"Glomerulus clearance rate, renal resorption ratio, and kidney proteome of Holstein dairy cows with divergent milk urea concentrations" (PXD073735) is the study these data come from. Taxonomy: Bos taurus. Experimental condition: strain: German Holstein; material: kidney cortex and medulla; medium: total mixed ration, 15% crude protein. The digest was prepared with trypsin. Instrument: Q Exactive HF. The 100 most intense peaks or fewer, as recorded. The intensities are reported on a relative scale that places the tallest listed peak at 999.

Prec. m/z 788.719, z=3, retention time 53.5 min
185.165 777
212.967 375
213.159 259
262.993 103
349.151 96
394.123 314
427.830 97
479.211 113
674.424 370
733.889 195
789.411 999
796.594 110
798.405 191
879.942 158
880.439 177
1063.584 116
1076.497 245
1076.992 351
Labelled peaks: 185.165 a2, 213.159 b2, 394.123 internal DDY, 674.424 y6, 733.889 y13++, 798.405 y14++, 879.942 y15++, 880.439 y15++ isotope, 1063.584 y9, 1076.497 y18++, 1076.992 y18++ isotope
Best match: LVDDYYETSSQC[Propionamide]SKPGIIFK
P(correct): 90%
Formula: C106H162N24O35S
Theoretical neutral mass: 2363.1355 Da
Matched intensity: 62%
Backbone bonds with an ion: 6 of 19
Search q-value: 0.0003
Precursor neutral mass: 2363.135 Da
Residues whose order the peaks leave open: L1-V2, D3-Y5, T8-Q11, C12-K14, P15-K20